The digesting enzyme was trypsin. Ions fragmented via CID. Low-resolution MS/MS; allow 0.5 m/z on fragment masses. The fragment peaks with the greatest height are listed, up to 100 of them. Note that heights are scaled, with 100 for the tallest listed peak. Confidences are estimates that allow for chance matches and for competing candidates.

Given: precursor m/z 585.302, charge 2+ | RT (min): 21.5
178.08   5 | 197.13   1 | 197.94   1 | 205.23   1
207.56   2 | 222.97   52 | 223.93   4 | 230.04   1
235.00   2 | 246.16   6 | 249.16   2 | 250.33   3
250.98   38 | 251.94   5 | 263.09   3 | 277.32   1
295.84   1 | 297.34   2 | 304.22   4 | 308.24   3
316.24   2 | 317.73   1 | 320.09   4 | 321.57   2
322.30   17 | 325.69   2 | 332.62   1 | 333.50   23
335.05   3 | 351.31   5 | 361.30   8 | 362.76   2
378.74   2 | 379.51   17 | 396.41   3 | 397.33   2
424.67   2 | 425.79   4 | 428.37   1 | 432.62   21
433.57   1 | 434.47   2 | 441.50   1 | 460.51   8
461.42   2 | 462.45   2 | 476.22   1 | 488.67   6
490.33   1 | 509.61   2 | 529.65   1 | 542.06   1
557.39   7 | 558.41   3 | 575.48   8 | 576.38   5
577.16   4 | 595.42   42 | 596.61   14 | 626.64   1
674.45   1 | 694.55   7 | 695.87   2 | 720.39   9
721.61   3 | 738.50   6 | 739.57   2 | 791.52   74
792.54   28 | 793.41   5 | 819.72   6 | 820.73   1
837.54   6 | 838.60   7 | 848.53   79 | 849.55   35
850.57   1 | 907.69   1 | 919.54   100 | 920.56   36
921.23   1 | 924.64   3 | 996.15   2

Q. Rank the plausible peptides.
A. SYAGPVYVSAR
Estimated probability: 99%

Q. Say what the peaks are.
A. 919.54 -> y9, 848.53 -> y8, 791.52 -> y7, 222.97 -> a2, 595.42 -> y5, 250.98 -> b2, 920.56 -> y9 M+1, 849.55 -> y8 M+1, 792.54 -> y7 M+1, 333.50 -> y3, 432.62 -> y4, 379.51 -> b4, 322.30 -> b3, 596.61 -> y5 M+1, 720.39 -> b7-18, 575.48 -> b6, 460.51 -> y9^2+, 361.30 -> b4-18, 694.55 -> y6, 557.39 -> b6-18, 738.50 -> b7, 246.16 -> y2, 837.54 -> b8, 351.31 -> a4, 304.22 -> b3-18, 558.41 -> b6-18 M+1, 396.41 -> y7^2+, 924.64 -> b9, 739.57 -> b7 M+1, 433.57 -> y4 M+1

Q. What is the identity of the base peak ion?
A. Assignment for m/z 919.54: y9, i.e. the last 9 residues (AGPVYVSAR), charge 1+.